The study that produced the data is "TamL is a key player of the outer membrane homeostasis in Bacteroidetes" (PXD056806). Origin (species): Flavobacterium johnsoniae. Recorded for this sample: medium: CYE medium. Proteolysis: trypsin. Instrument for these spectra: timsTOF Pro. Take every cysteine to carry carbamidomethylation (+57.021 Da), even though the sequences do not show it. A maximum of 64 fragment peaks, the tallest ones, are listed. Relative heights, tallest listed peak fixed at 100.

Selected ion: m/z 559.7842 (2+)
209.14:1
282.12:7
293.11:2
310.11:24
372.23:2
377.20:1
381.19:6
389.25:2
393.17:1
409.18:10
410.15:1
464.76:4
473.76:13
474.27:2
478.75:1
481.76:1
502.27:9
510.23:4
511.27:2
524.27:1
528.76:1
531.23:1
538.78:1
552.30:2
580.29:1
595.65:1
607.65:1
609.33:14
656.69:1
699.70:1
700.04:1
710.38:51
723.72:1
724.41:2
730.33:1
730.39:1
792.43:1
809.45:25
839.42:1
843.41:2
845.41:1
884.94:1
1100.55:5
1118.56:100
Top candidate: DGHVTGYLTR
Conf.: 0.99
Formula: C48H75N15O16
Theoretical neutral mass: 1117.5516 Da
Precursor mass error: +2.0 ppm
Intensity explained: 87%
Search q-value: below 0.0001
Organism: Flavobacterium johnsoniae
Order not fixed by the main ion series: G6-Y7, T9-R10
Peak identities: 389.25 -> y3, 609.33 -> y5, 710.38 -> y6, 809.45 -> y7, 473.76 -> y8²⁺, 502.27 -> y9²⁺, 310.11 -> b3, 409.18 -> b4, 510.23 -> b5, 843.41 -> b8, 792.43 -> y7-NH3, 464.76 -> y8-H2O²⁺, 282.12 -> a3, 381.19 -> a4, 1118.56 -> parent